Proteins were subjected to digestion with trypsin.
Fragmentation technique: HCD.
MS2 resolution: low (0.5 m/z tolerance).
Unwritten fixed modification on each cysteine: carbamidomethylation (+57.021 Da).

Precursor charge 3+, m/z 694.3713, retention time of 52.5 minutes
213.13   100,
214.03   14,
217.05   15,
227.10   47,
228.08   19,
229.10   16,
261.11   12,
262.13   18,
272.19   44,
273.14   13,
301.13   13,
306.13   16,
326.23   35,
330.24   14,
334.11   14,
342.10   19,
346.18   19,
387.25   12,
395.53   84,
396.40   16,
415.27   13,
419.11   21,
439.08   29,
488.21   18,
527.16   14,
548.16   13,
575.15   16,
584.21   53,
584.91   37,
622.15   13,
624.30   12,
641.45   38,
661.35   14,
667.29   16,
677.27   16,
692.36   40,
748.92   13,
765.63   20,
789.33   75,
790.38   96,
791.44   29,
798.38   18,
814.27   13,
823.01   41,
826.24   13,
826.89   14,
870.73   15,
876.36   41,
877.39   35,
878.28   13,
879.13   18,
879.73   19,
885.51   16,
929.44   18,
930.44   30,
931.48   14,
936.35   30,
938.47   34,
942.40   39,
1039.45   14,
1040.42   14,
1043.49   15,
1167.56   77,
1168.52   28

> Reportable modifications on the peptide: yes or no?
Modifications to report: none.

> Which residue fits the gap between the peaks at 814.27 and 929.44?
Delta = 115.17; match: aspartate (D) (residue mass 115.03).

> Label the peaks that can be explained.
227.10 -> b2, 326.23 -> b3, 387.25 -> y3, 488.21 -> y4, 692.36 -> y6, 789.33 -> y7, 814.27 -> b8, 876.36 -> y8, 929.44 -> b9, 1039.45 -> y9

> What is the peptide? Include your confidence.
#1 ILVNGESTDLYSPGFTLVR, very high, 99%

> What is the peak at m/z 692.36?
For m/z 692.36, the assignment is y6: the last 6 residues (GFTLVR), charge 1+.